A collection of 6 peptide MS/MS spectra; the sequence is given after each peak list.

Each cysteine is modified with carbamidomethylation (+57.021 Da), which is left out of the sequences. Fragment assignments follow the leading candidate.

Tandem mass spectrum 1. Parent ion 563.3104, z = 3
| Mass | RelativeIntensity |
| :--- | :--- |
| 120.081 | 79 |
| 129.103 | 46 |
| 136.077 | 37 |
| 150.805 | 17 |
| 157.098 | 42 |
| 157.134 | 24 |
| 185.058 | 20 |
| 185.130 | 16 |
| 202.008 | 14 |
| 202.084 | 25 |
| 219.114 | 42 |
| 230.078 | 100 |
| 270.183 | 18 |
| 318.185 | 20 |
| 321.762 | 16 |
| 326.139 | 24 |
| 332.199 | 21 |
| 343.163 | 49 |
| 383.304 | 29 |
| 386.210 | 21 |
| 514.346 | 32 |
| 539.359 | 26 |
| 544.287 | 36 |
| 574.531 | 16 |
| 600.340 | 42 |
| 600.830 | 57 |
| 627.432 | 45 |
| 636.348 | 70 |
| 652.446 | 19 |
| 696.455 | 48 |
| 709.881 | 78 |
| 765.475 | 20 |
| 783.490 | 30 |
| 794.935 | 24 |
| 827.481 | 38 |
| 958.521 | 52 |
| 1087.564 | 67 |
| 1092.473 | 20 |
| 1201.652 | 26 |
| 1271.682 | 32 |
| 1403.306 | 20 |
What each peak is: 600.340 [y6], 827.481 [y8 +AR], 958.521 [y9 +M], 1087.564 [y10 +E], 544.287 [y10(2+)], 600.830 [y11(2+) +L], 1271.682 [y12 +A], 636.348 [y12(2+)], 709.881 [y13(2+) +F], 794.935 [y15(2+) +GL], 157.098 [b2 +VG], 270.183 [b3 +L], 129.103 [a2], 157.134 [internal AL-CO], 185.130 [internal AL], 219.114 [internal FA], 318.185 [internal GLF], 332.199 [internal LFA], 120.081 [F immonium]
Peptide matches:
* VGLFALEMARPPASTK 99%
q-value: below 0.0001

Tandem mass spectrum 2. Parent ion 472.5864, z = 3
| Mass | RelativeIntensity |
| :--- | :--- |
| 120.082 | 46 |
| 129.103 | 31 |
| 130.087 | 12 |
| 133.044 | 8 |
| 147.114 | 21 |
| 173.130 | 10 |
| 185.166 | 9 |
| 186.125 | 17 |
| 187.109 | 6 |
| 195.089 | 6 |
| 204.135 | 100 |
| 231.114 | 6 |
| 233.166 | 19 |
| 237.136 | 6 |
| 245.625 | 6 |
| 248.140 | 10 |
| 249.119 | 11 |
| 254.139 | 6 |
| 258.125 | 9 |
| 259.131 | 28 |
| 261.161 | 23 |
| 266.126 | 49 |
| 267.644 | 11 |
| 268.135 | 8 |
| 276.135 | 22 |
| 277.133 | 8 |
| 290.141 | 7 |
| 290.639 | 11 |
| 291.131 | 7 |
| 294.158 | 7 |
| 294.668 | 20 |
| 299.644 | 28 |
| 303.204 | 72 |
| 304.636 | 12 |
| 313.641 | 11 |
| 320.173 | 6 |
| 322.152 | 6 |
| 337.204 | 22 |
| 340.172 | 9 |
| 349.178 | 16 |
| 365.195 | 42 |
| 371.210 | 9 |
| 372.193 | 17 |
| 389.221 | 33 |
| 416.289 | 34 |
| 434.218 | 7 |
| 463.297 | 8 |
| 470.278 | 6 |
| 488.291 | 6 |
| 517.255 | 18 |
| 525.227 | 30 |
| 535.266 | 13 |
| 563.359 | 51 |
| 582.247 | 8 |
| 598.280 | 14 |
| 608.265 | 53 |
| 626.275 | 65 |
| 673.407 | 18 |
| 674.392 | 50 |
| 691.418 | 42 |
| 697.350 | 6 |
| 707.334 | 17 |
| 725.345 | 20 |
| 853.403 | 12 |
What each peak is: 147.114 [y1 +K], 204.135 [y2 +G], 303.204 [y3 +V], 416.289 [y4 +L], 563.359 [y5 +F], 691.418 [y6 +Q], 266.126 [b3 +AGH], 365.195 [b4 +V], 525.227 [b5 +C], 626.275 [b6 +T], 313.641 [b6(2+)], 725.345 [b7 +V], 853.403 [b8 +Q], 129.103 [y1-H2O], 130.087 [y1-NH3], 186.125 [y2-H2O], 187.109 [y2-NH3], 674.392 [y6-NH3], 608.265 [b6-H2O], 304.636 [b6-H2O(2+)], 707.334 [b7-H2O], 598.280 [a6], 697.350 [a7], 195.089 [internal GH], 233.166 [internal FL-CO], 237.136 [internal HV], 248.140 [internal QF-CO], 261.161 [internal FL], 276.135 [internal QF], 294.158 [internal GHV], 389.221 [internal QFL], 488.291 [internal VQFL], 120.082 [F immonium], 133.044 [C(cam) immonium]
Peptide matches:
* AGHVCTVQFLVGK 99%
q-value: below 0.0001

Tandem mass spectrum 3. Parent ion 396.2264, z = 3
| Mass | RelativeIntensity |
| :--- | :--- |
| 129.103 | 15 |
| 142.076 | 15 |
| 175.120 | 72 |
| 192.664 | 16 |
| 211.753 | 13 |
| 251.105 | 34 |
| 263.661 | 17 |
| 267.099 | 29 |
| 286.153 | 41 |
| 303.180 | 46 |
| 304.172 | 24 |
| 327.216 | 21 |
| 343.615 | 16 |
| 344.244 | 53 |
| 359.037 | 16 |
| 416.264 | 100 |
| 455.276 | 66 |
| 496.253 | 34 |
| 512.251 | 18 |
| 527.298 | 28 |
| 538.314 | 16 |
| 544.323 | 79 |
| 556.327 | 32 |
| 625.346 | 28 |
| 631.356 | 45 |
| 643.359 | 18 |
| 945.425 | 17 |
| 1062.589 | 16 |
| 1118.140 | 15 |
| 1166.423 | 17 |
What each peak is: 175.120 [y1 +R], 303.180 [y2 +Q], 416.264 [y3 +L], 544.323 [y4 +Q], 631.356 [y5 +S], 327.216 [b3 +GRL], 455.276 [b4 +Q], 556.327 [b5 +T], 643.359 [b6 +S], 286.153 [y2-NH3], 527.298 [y4-NH3], 538.314 [b5-H2O], 625.346 [b6-H2O]
Peptide matches:
* GRLQTSQLQR 99%
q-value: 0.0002

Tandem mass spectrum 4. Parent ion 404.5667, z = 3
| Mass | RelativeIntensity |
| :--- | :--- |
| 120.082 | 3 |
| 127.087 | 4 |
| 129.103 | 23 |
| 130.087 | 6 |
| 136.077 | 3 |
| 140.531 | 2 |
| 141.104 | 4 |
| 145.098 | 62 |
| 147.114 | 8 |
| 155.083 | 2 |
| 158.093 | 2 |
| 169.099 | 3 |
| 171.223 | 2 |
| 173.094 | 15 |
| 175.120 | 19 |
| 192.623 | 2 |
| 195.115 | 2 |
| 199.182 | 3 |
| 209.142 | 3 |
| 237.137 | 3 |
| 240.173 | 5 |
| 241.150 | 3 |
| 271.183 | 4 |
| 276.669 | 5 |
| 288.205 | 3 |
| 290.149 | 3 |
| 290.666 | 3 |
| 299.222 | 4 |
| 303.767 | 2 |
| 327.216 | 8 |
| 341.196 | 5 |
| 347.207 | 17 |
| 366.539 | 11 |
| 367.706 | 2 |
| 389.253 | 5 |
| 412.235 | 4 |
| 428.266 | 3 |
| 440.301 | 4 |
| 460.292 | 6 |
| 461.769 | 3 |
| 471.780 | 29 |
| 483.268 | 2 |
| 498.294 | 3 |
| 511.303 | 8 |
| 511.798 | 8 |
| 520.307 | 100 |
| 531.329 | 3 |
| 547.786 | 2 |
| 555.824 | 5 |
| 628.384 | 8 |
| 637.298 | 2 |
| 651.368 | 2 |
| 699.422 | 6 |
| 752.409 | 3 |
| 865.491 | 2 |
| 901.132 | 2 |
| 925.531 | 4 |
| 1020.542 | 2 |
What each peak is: 175.120 [y1 +R], 288.205 [y2 +L], 389.253 [y3 +T], 460.292 [y4 +A], 531.329 [y5 +A], 628.384 [y6 +P], 699.422 [y7 +A], 428.266 [y8(2+) +R], 471.780 [y9(2+) +S], 520.307 [y10(2+) +P], 347.207 [y10(3+)], 555.824 [y11(2+) +A], 173.094 [b2 +TA], 752.409 [b8], 158.093 [y1-NH3], 271.183 [y2-NH3], 925.531 [y9-NH3], 511.303 [y10-H2O(2+)], 511.798 [y10-NH3(2+)], 155.083 [b2-H2O], 367.706 [b8-H2O(2+)], 1020.542 [b11-NH3], 145.098 [a2], 141.104 [internal AP-CO], 169.099 [internal AP], 341.196 [internal PSR], 412.235 [internal APSR]
Peptide matches:
* TAPSRAPAATLR 99%
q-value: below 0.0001

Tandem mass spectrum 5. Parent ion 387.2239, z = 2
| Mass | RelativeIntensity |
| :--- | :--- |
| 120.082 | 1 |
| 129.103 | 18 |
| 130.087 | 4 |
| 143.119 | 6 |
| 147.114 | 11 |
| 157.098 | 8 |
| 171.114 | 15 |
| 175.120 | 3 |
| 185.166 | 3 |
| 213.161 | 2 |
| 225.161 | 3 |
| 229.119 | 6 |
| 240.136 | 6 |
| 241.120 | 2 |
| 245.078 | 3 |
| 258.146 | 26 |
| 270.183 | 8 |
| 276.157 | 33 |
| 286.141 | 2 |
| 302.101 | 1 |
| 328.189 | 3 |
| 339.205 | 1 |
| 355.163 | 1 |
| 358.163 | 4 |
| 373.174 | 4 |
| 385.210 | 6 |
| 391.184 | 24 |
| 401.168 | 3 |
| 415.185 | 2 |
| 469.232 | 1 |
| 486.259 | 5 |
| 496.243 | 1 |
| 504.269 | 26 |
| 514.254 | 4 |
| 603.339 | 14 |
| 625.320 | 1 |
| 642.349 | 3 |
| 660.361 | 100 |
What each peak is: 147.114 [y1 +K], 276.157 [y2 +E], 391.184 [y3 +D], 504.269 [y4 +L], 603.339 [y5 +V], 660.361 [y6 +G], 171.114 [b2 +IG], 270.183 [b3 +V], 129.103 [y1-H2O], 130.087 [y1-NH3], 258.146 [y2-H2O], 373.174 [y3-H2O], 486.259 [y4-H2O], 642.349 [y6-H2O], 143.119 [a2], 157.098 [internal GV], 185.166 [internal VL-CO], 213.161 [internal VL], 229.119 [internal LD], 245.078 [internal DE], 328.189 [internal VLD], 358.163 [internal LDE], 385.210 [internal GVLD]
Peptide matches:
* IGVLDEK 99%
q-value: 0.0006

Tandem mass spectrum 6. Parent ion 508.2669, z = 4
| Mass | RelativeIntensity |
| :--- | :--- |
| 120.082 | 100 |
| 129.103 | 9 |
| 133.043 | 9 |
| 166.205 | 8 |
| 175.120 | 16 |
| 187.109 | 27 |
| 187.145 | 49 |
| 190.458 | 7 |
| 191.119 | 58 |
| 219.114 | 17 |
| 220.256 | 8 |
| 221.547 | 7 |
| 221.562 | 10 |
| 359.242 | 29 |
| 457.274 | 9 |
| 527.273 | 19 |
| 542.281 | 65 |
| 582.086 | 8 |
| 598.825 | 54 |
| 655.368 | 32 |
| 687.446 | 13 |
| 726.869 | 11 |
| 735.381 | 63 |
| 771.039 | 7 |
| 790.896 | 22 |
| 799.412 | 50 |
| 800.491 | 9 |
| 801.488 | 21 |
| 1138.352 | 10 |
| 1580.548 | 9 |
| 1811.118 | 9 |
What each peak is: 175.120 [y1 +R], 359.242 [y3 +LA], 542.281 [y9(2+)], 598.825 [y10(2+) +L], 655.368 [y11(2+) +L], 735.381 [y12(2+) +C], 799.412 [y13(2+) +Q], 219.114 [b2 +AF], 726.869 [y12-NH3(2+)], 790.896 [y13-NH3(2+)], 191.119 [a2], 120.082 [F immonium], 133.043 [C(cam) immonium]
Peptide matches:
* AFTLQCLLAMNRHDLAR 99%
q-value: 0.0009

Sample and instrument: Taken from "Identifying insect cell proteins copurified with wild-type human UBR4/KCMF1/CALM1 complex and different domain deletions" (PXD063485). The sample originates from Trichoplusia ni. Sample conditions: strain: High Five cells; material: purified recombinant human UBR4/KCMF1/CALM1 complex with copurified insect proteins; extract: HisTrap affinity and size-exclusion purification. Enzyme used for proteolysis: trypsin. These are HCD spectra acquired on Orbitrap Exploris 480.